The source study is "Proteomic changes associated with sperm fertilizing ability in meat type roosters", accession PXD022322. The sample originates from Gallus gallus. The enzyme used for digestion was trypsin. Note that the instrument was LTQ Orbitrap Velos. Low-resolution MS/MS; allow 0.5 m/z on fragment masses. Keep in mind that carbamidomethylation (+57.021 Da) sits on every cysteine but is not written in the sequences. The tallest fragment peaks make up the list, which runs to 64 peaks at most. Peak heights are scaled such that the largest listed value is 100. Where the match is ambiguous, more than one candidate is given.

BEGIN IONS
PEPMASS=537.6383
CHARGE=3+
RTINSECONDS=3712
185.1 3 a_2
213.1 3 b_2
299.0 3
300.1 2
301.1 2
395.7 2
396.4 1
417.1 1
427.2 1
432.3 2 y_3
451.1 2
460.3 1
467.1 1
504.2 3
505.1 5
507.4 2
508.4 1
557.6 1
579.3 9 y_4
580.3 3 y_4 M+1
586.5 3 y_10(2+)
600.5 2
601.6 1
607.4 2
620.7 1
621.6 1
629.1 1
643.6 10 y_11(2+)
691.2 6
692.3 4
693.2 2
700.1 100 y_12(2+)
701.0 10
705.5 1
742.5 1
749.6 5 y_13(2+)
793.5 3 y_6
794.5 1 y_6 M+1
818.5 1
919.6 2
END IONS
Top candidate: LVINGHAITIFQER
Estimated probability: 0.99
Modified residues: none
Explained intensity: 68%
Bond coverage: 7 of 13
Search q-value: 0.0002
From protein: Glyceraldehyde-3-phosphate dehydrogenase (GAPDH, P00356)
Protein positions: 65-78
Protein's organism: Gallus gallus
Neutral mass: 1609.893 Da
Order not shown by the fragments: G5-I8, T9-I10, Q12-R14